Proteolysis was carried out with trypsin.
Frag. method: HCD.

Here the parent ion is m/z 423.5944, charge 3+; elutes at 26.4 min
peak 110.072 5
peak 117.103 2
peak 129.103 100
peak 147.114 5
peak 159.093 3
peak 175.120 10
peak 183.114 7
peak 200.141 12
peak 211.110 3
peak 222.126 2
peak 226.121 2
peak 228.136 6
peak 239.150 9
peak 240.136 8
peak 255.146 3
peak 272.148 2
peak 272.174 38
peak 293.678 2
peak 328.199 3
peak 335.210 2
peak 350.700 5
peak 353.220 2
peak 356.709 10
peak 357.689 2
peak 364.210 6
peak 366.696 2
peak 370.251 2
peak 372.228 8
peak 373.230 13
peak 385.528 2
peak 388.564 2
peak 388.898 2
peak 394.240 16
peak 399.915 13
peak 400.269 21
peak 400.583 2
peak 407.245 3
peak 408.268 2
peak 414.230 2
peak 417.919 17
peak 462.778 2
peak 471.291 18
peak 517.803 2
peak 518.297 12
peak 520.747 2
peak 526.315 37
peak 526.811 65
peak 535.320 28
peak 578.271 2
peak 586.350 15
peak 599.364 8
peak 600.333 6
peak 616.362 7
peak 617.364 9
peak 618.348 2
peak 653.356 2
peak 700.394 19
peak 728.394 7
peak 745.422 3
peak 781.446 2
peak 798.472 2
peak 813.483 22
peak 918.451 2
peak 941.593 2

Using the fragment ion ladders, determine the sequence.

Precursor: m/z 423.5944; charge: 3+; neutral mass: 1267.761 Da.

Stepping through the y ions from the C-terminus, beginning from water plus a proton (19.018):
y1 175.120: +156.102 = R
y2 272.174: +97.054 = P
y3 400.269: +128.095 = K
y4 586.350: +186.081 = W
y5 700.394: +114.044 = N
y6 813.483: +113.089 = L/I
What is left from the last y ion to MH+: 455.29 = a gap that this step does not resolve

We read the b series from the N-terminus, starting from a proton (1.007):
b2 200.141: +199.134 = a mass that would fit A + K
b3 328.199: +128.058 = Q

Joining the ladders at b 328.199 and y 813.483: 128.09 = K

Together the steps give <199.134>QKLNWKPR, with each open stretch written as its mass. I and L are not distinguished.

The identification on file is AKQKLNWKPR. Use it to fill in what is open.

The gap of 199.134 is AK, calculated 199.132.
Its calculated mass is 1267.751 Da, and the precursor gives 1267.761.

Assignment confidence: firm
Matched peaks: y8-17(2+) = 526.811, y2 = 272.174, y8(2+) = 535.320, y6 = 813.483, y3 = 400.269, y5 = 700.394, y7(2+) = 471.291, precursor-17(3+) = 417.919, y4 = 586.350, y9(3+) = 399.915, b2 = 200.141, y1 = 175.120, y9(2+) = 599.364, b2-17 = 183.114, int LN = 228.136, y5(2+) = 350.700, imm W = 159.093, b3 = 328.199, y2-17 = 255.146, y6(2+) = 407.245, int QKL = 370.251, y4(2+) = 293.678, y7-17(2+) = 462.778